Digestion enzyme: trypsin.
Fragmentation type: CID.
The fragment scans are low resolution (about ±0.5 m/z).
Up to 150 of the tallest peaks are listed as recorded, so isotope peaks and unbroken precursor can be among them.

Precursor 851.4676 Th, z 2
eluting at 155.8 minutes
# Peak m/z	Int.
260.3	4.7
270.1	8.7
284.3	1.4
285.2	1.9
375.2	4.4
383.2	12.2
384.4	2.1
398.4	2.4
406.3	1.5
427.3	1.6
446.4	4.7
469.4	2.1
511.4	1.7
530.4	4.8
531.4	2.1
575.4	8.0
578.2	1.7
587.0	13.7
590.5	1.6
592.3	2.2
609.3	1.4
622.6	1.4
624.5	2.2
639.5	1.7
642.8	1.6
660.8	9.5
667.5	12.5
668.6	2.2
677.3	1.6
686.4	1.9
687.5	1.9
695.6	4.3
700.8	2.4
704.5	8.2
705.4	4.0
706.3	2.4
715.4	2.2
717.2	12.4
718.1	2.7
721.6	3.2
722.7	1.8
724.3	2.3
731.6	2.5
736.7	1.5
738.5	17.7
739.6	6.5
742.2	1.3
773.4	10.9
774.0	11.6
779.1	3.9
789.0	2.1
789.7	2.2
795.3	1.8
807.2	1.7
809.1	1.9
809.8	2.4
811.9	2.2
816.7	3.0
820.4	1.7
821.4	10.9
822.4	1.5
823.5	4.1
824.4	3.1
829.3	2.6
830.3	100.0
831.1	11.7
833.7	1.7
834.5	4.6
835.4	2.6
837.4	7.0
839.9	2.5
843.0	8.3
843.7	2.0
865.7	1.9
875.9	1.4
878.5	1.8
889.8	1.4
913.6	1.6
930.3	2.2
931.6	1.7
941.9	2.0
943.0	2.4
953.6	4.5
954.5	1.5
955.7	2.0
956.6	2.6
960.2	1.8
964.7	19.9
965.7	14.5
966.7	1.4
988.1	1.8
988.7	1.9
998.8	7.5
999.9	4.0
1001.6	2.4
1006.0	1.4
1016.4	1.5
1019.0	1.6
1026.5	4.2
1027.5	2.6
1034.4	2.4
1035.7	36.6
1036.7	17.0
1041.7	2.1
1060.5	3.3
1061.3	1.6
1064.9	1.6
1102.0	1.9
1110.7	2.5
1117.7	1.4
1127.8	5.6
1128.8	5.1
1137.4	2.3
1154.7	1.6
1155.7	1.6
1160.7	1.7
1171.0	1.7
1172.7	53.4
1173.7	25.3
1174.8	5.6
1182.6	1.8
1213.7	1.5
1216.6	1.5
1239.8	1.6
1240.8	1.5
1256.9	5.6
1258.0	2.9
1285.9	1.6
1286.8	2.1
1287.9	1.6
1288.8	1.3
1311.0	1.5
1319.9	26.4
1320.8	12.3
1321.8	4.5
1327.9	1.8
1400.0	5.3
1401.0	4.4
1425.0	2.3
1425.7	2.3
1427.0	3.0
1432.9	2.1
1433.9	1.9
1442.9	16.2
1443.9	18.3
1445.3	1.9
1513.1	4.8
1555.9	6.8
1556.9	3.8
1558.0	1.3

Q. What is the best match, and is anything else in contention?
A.
1. (carb)-LLLFHALFEEADIK (confidence 90%)

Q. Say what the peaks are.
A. 260.3 -> y2, 270.1 -> b2, 375.2 -> y3, 383.2 -> b3, 384.4 -> b3+i, 446.4 -> y4, 530.4 -> b4, 531.4 -> b4+i, 575.4 -> y5, 587.0 -> y10^2, 660.8 -> y11^2, 667.5 -> b5, 668.6 -> b5+i, 704.5 -> y6, 705.4 -> y6+i, 717.2 -> y12^2, 738.5 -> b6, 739.6 -> b6+i, 773.4 -> y13^2, 834.5 -> y7-NH3, 835.4 -> y7-NH3+i, 964.7 -> y8, 965.7 -> y8+i, 998.8 -> b8, 999.9 -> b8+i, 1035.7 -> y9, 1036.7 -> y9+i, 1127.8 -> b9, 1172.7 -> y10, 1173.7 -> y10+i, 1256.9 -> b10, 1258.0 -> b10+i, 1319.9 -> y11, 1320.8 -> y11+i, 1432.9 -> y12, 1433.9 -> y12+i, 1442.9 -> b12, 1443.9 -> b12+i, 1555.9 -> b13, 1556.9 -> b13+i